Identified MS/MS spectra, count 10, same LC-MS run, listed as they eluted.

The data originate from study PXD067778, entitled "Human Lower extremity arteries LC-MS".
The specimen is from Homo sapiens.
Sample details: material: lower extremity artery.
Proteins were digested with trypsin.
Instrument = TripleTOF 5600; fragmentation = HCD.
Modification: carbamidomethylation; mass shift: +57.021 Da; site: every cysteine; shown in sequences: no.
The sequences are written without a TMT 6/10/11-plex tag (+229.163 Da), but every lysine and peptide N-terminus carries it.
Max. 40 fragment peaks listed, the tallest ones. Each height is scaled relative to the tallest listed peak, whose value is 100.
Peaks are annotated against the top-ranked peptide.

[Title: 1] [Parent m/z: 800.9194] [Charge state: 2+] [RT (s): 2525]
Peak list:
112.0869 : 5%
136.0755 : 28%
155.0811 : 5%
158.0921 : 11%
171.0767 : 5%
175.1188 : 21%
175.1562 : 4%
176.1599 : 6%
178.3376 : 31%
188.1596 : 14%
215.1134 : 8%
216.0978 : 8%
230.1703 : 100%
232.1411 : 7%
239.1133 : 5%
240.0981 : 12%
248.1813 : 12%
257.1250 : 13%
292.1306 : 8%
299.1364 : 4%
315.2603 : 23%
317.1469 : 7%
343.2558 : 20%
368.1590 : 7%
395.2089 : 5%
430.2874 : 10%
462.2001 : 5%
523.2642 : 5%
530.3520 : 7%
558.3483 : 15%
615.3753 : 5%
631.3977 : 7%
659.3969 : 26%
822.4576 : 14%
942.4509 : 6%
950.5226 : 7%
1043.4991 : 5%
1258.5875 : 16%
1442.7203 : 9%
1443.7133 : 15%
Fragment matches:
230.1703: tag ion
136.0755: imm Y
659.3969: b4
315.2603: a1
175.1188: y1
343.2558: b1
1258.5875: y10
558.3483: b3
822.4576: b5
257.1250: QQ internal
158.0921: y1-17
430.2874: b2
216.0978: SQ internal
292.1306: YQ internal
215.1134: y2-17
530.3520: a3
950.5226: b6
317.1469: SQT internal
631.3977: a4
232.1411: y2
942.4509: y7
1043.4991: y8
523.2642: y4
112.0869: imm R-17
395.2089: y3
299.1364: SQT-18 internal
Best hit: ISQTYQQQYGR 99%
Elemental formula: C67[13C]4H110N19[15N]O22
Explained intensity: 74%
Cleavages seen: 10 of 10

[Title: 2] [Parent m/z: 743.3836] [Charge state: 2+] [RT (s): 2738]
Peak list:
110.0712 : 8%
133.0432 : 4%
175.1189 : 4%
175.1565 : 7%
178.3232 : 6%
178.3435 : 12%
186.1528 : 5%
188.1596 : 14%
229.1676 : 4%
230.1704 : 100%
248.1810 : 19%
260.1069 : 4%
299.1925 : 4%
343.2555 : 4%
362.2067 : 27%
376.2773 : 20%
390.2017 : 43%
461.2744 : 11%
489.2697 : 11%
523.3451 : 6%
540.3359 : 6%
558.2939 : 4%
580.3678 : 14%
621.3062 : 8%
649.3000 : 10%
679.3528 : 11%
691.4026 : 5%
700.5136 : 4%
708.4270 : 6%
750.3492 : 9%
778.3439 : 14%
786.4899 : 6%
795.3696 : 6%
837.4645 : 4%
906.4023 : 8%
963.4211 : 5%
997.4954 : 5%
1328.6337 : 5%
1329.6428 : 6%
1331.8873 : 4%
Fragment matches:
230.1704: tag ion
390.2017: b1
362.2067: a1
376.2773: y1
778.3439: b4
580.3678: y3
489.2697: b2
461.2744: a2
649.3000: b3
750.3492: a4
906.4023: b5
621.3062: a3
523.3451: y2
708.4270: y4
963.4211: b6
997.4954: y6
691.4026: y4-17
260.1069: VC internal
837.4645: y5
133.0432: imm C(cam)
Best hit: CVCEQGFK 99%
Elemental formula: C58[13C]8H106N14[15N]2O18S2
Explained intensity: 69%
Cleavages seen: 7 of 7

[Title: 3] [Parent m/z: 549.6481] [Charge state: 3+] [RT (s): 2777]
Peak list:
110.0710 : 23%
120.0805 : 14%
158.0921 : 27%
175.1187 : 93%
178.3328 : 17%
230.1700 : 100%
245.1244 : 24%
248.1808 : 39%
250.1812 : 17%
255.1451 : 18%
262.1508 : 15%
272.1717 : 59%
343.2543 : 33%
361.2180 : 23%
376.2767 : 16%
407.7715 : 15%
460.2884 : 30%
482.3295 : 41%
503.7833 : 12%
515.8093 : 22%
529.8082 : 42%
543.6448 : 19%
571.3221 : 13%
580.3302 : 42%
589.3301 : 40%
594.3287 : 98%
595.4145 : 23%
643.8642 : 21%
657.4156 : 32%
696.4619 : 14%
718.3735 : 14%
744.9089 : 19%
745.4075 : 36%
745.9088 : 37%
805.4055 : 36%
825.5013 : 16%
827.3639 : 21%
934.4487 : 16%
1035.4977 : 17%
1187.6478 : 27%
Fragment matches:
230.1700: tag ion
594.3287: b8^2+
175.1187: y1
529.8082: b7^2+
482.3295: b2-17
589.3301: y5
805.4055: y7
343.2543: b1
460.2884: y4
158.0921: y1-17
1187.6478: b8
245.1244: y2-17
361.2180: y3
595.4145: b3-17
643.8642: b9^2+
543.6448: parent-18^3+
250.1812: b2^2+
1035.4977: y9
934.4487: y8
825.5013: b5-17
262.1508: y2
696.4619: b4-17
718.3735: y6
571.3221: y5-18
Best hit: LRITESEEVVSR 99%
Elemental formula: C67[13C]4H124N19[15N]O24
Explained intensity: 65%
Cleavages seen: 11 of 11

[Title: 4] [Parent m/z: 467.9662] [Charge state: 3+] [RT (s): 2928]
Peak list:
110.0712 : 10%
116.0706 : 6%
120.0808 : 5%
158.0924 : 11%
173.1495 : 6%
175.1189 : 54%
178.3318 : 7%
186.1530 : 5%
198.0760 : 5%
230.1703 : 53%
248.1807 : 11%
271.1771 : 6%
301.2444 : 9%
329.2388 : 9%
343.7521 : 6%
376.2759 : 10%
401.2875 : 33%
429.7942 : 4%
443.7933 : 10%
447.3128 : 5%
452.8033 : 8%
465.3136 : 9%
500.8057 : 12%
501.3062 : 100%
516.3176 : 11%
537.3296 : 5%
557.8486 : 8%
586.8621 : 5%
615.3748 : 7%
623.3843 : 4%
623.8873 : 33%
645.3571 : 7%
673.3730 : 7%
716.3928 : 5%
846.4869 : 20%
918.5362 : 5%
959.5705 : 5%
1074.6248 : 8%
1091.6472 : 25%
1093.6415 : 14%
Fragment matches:
501.3062: b5^2+
175.1189: y1
230.1703: tag ion
401.2875: y3
158.0924: y1-17
516.3176: y4
443.7933: b4^2+
301.2444: a1
329.2388: b1
557.8486: b6^2+
673.3730: KAED internal
645.3571: y5
271.1771: y2-17
343.7521: b2^2+
716.3928: y6
537.3296: y7^2+
Best hit: VKAEDLLR 99%
Elemental formula: C57[13C]8H114N14[15N]2O17
Explained intensity: 59%
Cleavages seen: 7 of 7

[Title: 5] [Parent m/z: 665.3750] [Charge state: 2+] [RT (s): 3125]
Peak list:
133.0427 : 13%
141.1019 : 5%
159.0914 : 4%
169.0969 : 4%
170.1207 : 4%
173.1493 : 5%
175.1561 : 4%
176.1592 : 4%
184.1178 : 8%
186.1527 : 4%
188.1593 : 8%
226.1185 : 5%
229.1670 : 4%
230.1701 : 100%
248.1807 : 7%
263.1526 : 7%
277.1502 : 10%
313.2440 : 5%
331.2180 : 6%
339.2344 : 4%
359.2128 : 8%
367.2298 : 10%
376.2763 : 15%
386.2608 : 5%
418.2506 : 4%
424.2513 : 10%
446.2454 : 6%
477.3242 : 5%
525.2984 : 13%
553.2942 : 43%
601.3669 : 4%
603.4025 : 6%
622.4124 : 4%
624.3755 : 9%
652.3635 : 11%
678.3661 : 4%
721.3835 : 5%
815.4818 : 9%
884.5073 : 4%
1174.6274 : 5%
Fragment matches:
230.1701: tag ion
376.2763: y1
359.2128: b1
331.2180: a1
446.2454: b2
477.3242: y2
884.5073: y5
418.2506: a2
Best hit: ESPYFTK 90%
Elemental formula: C57[13C]8H98N10[15N]2O17
Explained intensity: 38%
Cleavages seen: 4 of 6

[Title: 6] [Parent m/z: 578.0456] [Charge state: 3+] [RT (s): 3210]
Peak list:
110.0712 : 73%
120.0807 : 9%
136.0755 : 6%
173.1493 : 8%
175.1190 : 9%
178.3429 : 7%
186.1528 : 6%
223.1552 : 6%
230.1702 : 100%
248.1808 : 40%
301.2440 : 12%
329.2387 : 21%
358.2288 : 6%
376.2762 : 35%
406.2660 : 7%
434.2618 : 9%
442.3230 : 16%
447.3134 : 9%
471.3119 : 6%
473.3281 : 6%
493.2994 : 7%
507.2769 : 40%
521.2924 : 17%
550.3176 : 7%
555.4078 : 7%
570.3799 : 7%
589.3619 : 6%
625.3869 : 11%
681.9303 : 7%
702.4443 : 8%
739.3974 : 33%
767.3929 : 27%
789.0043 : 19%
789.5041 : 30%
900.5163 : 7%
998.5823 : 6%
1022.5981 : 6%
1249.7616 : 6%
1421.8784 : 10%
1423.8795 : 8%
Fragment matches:
230.1702: tag ion
376.2762: y1
329.2387: b1
442.3230: b2
301.2440: a1
702.4443: y8^2+
900.5163: b6
555.4078: b3
589.3619: y6^2+
Best hit: VLISEEVKK 99%
Elemental formula: C71[13C]12H145N14[15N]3O21
Explained intensity: 32%
Cleavages seen: 5 of 8

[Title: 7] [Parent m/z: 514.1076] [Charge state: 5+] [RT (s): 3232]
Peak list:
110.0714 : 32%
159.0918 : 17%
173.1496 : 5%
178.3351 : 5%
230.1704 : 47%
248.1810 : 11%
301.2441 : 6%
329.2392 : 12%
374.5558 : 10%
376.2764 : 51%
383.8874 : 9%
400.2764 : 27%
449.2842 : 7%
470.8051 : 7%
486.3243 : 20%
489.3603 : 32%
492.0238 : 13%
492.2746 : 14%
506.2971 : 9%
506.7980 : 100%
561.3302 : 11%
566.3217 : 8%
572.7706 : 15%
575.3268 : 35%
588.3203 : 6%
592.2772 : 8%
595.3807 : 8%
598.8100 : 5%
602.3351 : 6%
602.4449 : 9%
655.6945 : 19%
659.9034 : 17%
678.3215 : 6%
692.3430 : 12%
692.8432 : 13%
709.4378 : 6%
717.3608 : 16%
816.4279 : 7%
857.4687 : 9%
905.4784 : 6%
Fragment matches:
506.7980: b4^2+
376.2764: y1
230.1704: tag ion
575.3268: b5^2+
489.3603: y2
110.0714: imm H
655.6945: b10^3+
659.9034: y7^2+
717.3608: EKDD internal
383.8874: b5^3+
602.4449: y3
595.3807: y6^2+
566.3217: b5-18^2+
449.2842: b3^2+
588.3203: KDD internal
709.4378: y8^2+
602.3351: EKD internal
Best hit: YFKDHVEKDDIIK 99%
Elemental formula: C108[13C]16H196N22[15N]4O31
Explained intensity: 62%
Cleavages seen: 8 of 12

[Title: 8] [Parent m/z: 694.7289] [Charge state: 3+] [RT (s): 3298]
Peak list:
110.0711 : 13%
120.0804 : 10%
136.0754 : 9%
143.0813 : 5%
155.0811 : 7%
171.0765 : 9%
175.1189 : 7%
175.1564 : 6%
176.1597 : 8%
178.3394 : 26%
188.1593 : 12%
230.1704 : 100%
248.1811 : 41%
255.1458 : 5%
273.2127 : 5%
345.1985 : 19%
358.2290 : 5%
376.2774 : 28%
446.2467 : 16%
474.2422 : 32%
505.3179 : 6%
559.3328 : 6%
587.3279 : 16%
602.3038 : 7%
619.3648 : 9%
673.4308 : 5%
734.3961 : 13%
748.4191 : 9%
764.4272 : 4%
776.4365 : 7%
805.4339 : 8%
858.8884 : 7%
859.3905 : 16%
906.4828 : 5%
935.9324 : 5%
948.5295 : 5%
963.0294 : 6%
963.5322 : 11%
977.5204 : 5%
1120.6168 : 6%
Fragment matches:
230.1704: tag ion
474.2422: b2
376.2774: y1
345.1985: b1
587.3279: b3
446.2467: a2
734.3961: b4
120.0804: imm F
619.3648: y3
805.4339: b5
505.3179: y2
559.3328: a3
906.4828: b6
977.5204: b7
Best hit: DEIFATAKENEK 99%
Elemental formula: C84[13C]12H155N18[15N]3O29
Explained intensity: 53%
Cleavages seen: 10 of 11

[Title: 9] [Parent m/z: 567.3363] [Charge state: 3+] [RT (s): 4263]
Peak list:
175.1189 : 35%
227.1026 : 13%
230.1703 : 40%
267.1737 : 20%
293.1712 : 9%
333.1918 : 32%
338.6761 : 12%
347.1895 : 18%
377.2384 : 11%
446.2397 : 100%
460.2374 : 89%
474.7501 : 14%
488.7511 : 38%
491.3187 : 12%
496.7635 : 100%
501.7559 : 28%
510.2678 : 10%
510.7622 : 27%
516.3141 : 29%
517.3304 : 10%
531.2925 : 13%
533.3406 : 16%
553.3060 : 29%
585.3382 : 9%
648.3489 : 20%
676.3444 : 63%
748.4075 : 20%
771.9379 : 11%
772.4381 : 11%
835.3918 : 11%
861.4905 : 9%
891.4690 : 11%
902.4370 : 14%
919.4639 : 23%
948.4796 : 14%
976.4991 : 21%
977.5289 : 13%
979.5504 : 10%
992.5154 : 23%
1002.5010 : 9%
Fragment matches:
230.1703: tag ion
175.1189: y1
474.7501: y7-18^2+
948.4796: y7-18
377.2384: b1
517.3304: b4^2+
Best hit: FKLWYTLDR 90%
Elemental formula: C77[13C]8H128N16[15N]2O18
Explained intensity: 12%
Cleavages seen: 3 of 8

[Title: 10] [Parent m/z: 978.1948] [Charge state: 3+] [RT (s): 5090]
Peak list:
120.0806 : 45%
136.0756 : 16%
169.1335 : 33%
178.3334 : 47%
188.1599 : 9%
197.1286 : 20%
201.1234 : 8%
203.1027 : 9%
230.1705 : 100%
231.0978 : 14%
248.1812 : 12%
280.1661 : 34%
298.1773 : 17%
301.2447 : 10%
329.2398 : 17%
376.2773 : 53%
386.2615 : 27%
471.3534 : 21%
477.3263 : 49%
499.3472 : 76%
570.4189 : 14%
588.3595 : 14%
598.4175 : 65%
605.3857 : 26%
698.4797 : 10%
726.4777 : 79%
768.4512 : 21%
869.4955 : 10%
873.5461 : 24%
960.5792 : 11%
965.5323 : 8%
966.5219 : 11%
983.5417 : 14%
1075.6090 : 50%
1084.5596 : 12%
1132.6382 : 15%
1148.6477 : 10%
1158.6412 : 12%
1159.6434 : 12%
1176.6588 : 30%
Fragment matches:
230.1705: tag ion
726.4777: b5
499.3472: b3
598.4175: b4
376.2773: y1
1075.6090: b8
477.3263: y2
120.0806: imm F
280.1661: TPV-18 internal
169.1335: PV-28 internal
1176.6588: b9
386.2615: b2
605.3857: y3
873.5461: b6
471.3534: a3
768.4512: y4
197.1286: PV internal
329.2398: b1
298.1773: TPV internal
136.0756: imm Y
983.5417: y6
570.4189: a4
588.3595: y3-17
231.0978: TE internal
1159.6434: b9-18 M+1
1158.6412: b9-18
960.5792: b7
966.5219: y6-17
301.2447: a1
869.4955: y5
698.4797: a5
203.1027: TE-28 internal
201.1234: VT internal
965.5323: y6-18
Best hit: VGLVQFSDTPVTEFSLNTYQTK 99%
Elemental formula: C128[13C]8H212N28[15N]2O41
Explained intensity: 90%
Cleavages seen: 15 of 21